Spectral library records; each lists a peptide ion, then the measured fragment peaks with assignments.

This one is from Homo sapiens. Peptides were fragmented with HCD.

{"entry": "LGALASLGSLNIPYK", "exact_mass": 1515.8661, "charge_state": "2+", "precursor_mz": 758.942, "msms": [[110.072, 9], [120.081, 15], [129.102, 14, "y(1)-18"], [136.076, 14, "imm Y"], [147.113, 17, "y(1)"], [157.134, 12, "int(AL-28)"], [166.053, 10], [171.113, 59, "b(2)"], [173.129, 8, "int(SL-28)"], [185.129, 14, "int(AL)"], [197.129, 20], [201.124, 9, "int(SL)"], [228.134, 10, "int(LN)"], [231.098, 8], [233.129, 22, "int(PY-28)"], [240.134, 9, "int(SLG-18)"], [242.150, 89, "b(3)"], [258.145, 6, "int(SLG)"], [261.124, 18, "int(PY)"], [268.166, 9], [285.193, 10], [310.176, 18, "y(2)"], [310.213, 10], [311.171, 13], [313.187, 24, "int(GALA)"], [327.239, 15], [353.219, 10], [372.188, 12, "int(GSLN)"], [407.229, 100, "y(3)"], [424.256, 15], [440.251, 9], [468.246, 7], [480.220, 6], [485.273, 11], [520.314, 10, "y(4)"], [685.389, 7], [891.494, 25, "y(8)"], [1004.580, 8, "y(9)"], [1091.611, 14, "y(10)"], [1162.649, 9, "y(11)"]]}
Estimated probability: 0.99

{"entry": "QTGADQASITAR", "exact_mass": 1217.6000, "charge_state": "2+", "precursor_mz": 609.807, "msms": [[101.071, 5, "a(1)"], [140.070, 5], [175.119, 5, "y(1)"], [184.108, 6], [185.091, 9], [195.076, 4], [202.118, 7, "a(2)"], [212.103, 7, "b(2)-18"], [213.087, 4, "b(2)-17"], [224.101, 2], [230.113, 11, "b(2)"], [244.092, 7, "int(DQ)"], [246.154, 4, "y(2)"], [252.098, 3], [269.123, 2, "b(3)-18"], [270.108, 4, "b(3)-17"], [313.151, 8], [340.159, 3, "b(4)-18"], [341.145, 10, "b(4)-17"], [347.203, 15, "y(3)"], [410.167, 2], [422.713, 2, "y(8)-17(2+)"], [455.187, 8, "b(5)-18"], [456.171, 11, "b(5)-17"], [460.287, 8, "y(4)"], [473.196, 5, "b(5)"], [545.776, 2, "y(11)(2+)"], [547.318, 31, "y(5)"], [584.229, 3, "b(6)-17"], [591.795, 11], [600.801, 100, "precursor-18(2+)"], [618.355, 36, "y(6)"], [655.264, 6, "b(7)-17"], [729.388, 8, "y(7)-17"], [746.413, 28, "y(7)"], [844.410, 6, "y(8)-17"], [861.440, 32, "y(8)"], [932.480, 8, "y(9)"], [989.497, 54, "y(10)"], [1090.544, 11, "y(11)"]]}
Estimated probability: 0.99

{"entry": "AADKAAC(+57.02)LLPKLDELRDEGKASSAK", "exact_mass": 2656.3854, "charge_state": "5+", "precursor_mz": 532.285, "msms": [[115.086, 20, "a(2)"], [129.102, 42, "y(1)-18"], [130.086, 9, "y(1)-17"], [143.081, 13, "b(2)"], [147.112, 7, "y(1)"], [226.153, 12, "int(PK)"], [344.658, 9, "b(7)(2+)"], [387.202, 7, "int(C(+57.02)LL)"], [387.876, 8, "y(11)(3+)"], [392.213, 7, "y(4)"], [436.735, 13], [436.985, 12], [463.249, 7, "y(5)"], [518.077, 7, "y(24)(5+)"], [528.882, 9, "precursor-17(5+)"], [549.624, 7, "y(15)(3+)"], [549.961, 11, "y(15)(3+) iso1"], [581.317, 7, "y(11)(2+)"], [581.977, 100, "y(16)(3+)"], [601.074, 9], [620.011, 7], [629.582, 23], [629.834, 32], [643.334, 8], [647.341, 15], [647.591, 15], [647.842, 20], [657.698, 7], [670.686, 7, "b(18)(3+)"], [688.304, 16, "b(7)"], [703.354, 9, "y(13)(2+)"], [710.711, 9, "y(19)(3+)"], [750.881, 7, "y(14)-18(2+)"], [758.066, 11, "y(21)(3+)"], [758.737, 10], [759.889, 29, "y(14)(2+)"], [801.388, 30, "b(8)"], [823.935, 10, "y(15)(2+)"], [872.463, 19, "y(16)(2+)"], [1218.778, 7]]}
Estimated probability: 0.99

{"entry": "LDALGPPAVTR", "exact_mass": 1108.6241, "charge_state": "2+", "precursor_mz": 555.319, "msms": [[104.070, 1], [127.086, 2, "int(GP-28)"], [129.102, 2], [155.081, 2, "int(GP)"], [157.133, 6, "int(AL-28)"], [171.113, 1, "int(LG)"], [175.118, 2, "y(1)"], [183.112, 2], [185.128, 3, "int(AL)"], [187.071, 2, "int(DA)"], [187.144, 3], [201.122, 5, "a(2)"], [229.118, 35, "b(2)"], [242.149, 1, "int(ALG)"], [254.149, 1], [272.162, 4, "y(5)(2+)"], [276.166, 2, "y(2)"], [282.145, 1, "b(3)-18"], [286.139, 3], [300.154, 42, "b(3)"], [312.154, 1], [320.691, 18, "y(6)(2+)"], [349.202, 2, "y(7)(2+)"], [357.176, 7, "int(DALG)"], [367.233, 4], [385.243, 4], [442.266, 1, "a(5)"], [446.271, 1, "y(4)"], [470.259, 1, "b(5)"], [536.791, 1], [543.323, 13, "y(5)"], [623.349, 2, "y(6)-17"], [640.375, 48, "y(6)"], [680.372, 3, "y(7)-17"], [697.397, 100, "y(7)"], [810.480, 22, "y(8)"], [881.517, 15, "y(9)"], [987.516, 2], [988.532, 1], [996.543, 13, "y(10)"]]}
Estimated probability: 0.99

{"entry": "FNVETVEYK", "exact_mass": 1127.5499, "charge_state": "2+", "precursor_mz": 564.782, "msms": [[103.055, 5], [120.081, 100, "imm F"], [129.103, 4, "y(1)-18"], [130.086, 2, "y(1)-17"], [136.076, 5, "imm Y"], [147.113, 4, "y(1)"], [173.129, 2, "int(TV-28)"], [186.124, 5], [201.124, 6, "int(TV)"], [217.097, 17], [229.119, 6, "int(VE)"], [234.123, 5, "a(2)"], [245.092, 15, "b(2)-17"], [262.119, 41, "b(2)"], [310.176, 20, "y(2)"], [312.156, 4, "int(VET-18)"], [316.165, 14], [330.166, 7, "int(VET)"], [405.212, 3], [421.211, 7, "y(3)-18"], [439.219, 8, "y(3)"], [441.200, 2], [445.209, 6], [459.218, 6], [534.254, 4], [538.286, 6, "y(4)"], [567.313, 6], [590.264, 6], [639.336, 18, "y(5)"], [642.352, 4], [703.342, 4], [750.366, 6, "y(6)-18"], [768.377, 21, "y(6)"], [771.396, 4], [867.446, 17, "y(7)"], [868.439, 8], [869.456, 2], [870.459, 2], [947.433, 2], [981.493, 8, "y(8)"]]}
Estimated probability: 0.99

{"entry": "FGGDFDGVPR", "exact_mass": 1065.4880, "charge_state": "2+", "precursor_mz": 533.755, "msms": [[120.082, 100, "imm F"], [129.103, 1], [132.082, 3], [175.119, 5, "y(1)"], [177.103, 14, "a(2)"], [205.098, 26, "b(2)"], [217.099, 2], [230.078, 4, "int(GGD)"], [235.108, 4, "int(DF-28)"], [239.097, 2], [255.146, 11, "y(2)-17"], [262.120, 8, "b(3)"], [263.105, 3, "int(DF)"], [267.152, 2], [272.173, 29, "y(2)"], [320.127, 2, "int(GDF)"], [331.143, 2], [349.155, 3, "a(4)"], [371.242, 2, "y(3)"], [377.147, 14, "b(4)"], [428.263, 54, "y(4)"], [479.201, 2], [492.180, 2], [496.221, 3], [543.291, 33, "y(5)"], [648.270, 2], [690.360, 34, "y(6)"], [805.390, 12, "y(7)"], [806.383, 4], [862.410, 37, "y(8)"], [901.426, 3, "y(9)-18"], [919.431, 65, "y(9)"]]}
Estimated probability: 0.99